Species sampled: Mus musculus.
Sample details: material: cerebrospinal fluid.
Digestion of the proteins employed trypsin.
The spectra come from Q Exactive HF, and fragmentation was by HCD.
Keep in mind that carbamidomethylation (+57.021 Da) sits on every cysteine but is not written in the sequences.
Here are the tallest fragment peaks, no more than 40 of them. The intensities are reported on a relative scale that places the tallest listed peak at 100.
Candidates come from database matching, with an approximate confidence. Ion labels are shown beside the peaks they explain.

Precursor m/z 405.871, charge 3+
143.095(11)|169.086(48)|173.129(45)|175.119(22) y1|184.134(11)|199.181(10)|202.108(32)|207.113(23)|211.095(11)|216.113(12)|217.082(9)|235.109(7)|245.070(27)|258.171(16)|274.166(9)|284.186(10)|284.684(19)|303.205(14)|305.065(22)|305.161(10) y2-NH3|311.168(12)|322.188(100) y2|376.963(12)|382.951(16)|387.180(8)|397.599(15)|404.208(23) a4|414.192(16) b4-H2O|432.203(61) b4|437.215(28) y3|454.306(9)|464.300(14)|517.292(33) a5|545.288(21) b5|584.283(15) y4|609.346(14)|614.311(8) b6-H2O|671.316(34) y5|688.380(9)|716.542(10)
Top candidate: RMGSISFDFR [secure]
PTMs: none; Monoisotopic mass: 1214.5866 Da; Matched intensity: 45%; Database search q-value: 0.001; Measured neutral mass: 1214.591 Da; Order not fixed by the main ion series: R1-S4